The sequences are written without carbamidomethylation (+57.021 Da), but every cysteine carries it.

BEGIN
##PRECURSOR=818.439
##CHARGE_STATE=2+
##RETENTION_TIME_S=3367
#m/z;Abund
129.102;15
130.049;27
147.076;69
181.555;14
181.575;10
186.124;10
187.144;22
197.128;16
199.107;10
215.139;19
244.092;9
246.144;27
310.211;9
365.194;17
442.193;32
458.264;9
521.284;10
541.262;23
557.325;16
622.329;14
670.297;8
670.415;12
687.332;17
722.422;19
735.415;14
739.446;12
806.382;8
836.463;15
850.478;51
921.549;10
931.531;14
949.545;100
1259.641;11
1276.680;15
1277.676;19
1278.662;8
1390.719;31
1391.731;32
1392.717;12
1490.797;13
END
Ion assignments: 147.08 is y1, 246.14 is y2, 687.33 is y6, 215.14 is b2, 722.42 is b7, 850.48 is b8, 949.55 is b9, 1276.68 is b12, 1390.72 is b13, 130.05 is y1-17, 670.30 is y6-17, 197.13 is b2-18, 310.21 is b3-18, 931.53 is b9-18, 187.14 is a2, 921.55 is a9, 199.11 is int. PT, 244.09 is int. EN, 365.19 is int. VHQ, 442.19 is int. PTEN, 541.26 is int. PTENV, 1277.68 is b12 13C, 1391.73 is b13 13C
Interpretation: ITLTGVHQVPTENVQ (confidence 0.99)
Elemental formula: C71H118N20O24 | Theoretical neutral mass: 1634.8628 Da | Share of listed intensity explained: 75% | Backbone bonds with an ion: 7 of 14 | From protein: Calcyclin-binding protein (CACYBP, Q9HB71) | Taxon: Homo sapiens | Neutral mass: 1634.863 Da | Peptide ends: one end was not made by the enzyme | Order not shown by the fragments: I1-T2, L3-H7, P10-E12

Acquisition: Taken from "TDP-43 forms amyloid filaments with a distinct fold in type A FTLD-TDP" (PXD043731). Taxon: Homo sapiens. Protein digestion was performed with chymotrypsin. The instrument in this experiment was Orbitrap Eclipse; ions were fragmented by HCD.